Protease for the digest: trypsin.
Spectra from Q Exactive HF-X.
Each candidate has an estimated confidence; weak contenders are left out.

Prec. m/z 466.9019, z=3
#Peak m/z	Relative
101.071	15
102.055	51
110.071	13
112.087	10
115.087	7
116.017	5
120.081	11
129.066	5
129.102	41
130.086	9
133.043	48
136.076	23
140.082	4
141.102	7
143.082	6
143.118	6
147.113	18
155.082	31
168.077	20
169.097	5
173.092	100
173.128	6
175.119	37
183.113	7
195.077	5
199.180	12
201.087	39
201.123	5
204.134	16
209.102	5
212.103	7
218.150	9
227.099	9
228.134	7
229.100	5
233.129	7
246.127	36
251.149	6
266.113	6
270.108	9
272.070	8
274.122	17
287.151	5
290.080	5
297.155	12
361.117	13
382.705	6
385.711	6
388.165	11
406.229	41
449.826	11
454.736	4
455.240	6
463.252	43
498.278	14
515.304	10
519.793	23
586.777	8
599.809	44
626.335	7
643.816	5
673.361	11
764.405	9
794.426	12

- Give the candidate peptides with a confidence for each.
  AEC(+57.02)LNPAQPSRR (prob. 0.99)

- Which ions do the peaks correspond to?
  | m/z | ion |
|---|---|
| 101.071 | imm(Q) |
| 102.055 | imm(E) |
| 112.087 | imm(R-NH3) |
| 133.043 | imm(C(cam)) |
| 173.092 | a2 |
| 175.119 | y1 |
| 201.087 | b2 |
| 297.155 | int(PAQ) |
| 361.117 | b3 |
| 388.165 | int(C(+57.02)LN) |
| 406.229 | y7(2+) |
| 454.736 | y8-NH3(2+) |
| 463.252 | y8(2+) |
| 498.278 | y4-NH3 |
| 515.304 | y4 |
| 519.793 | y9(2+) |
| 599.809 | y10(2+) |
| 626.335 | y5-NH3 |
| 794.426 | y7-NH3 |